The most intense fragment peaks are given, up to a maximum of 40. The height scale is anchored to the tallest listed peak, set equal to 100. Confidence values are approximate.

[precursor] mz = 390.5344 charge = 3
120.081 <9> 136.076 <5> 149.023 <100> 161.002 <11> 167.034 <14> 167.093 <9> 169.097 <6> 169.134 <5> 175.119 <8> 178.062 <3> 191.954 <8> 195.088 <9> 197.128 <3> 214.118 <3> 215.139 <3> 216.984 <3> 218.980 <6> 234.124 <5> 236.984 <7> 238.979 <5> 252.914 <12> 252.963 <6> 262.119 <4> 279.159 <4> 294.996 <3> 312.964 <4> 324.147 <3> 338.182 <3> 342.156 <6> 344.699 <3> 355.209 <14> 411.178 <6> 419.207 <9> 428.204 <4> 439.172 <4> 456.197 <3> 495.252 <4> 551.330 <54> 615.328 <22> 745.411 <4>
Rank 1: VNFGHPVPM[Oxidation]R
Reliability: 90%
Modified residues: oxidation on M9
Molecular formula: C52H80N16O13S
Calculated monoisotopic mass: 1168.5811 Da
Precursor error: +0.2 ppm
Protein match: Aminopeptidase (PTSG_02947, F2U3T3)
Protein positions: 538-547
Fragment annotation: Imm-F at 120.081, y1 at 175.119, b2 at 214.118, y3-64 at 355.209, y3 at 419.207, y5-64 at 551.330, y5 at 615.328, y7-64 at 745.411

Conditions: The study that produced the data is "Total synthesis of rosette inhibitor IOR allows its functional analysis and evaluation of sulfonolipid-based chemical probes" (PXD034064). The peptides come from proteins digested with trypsin.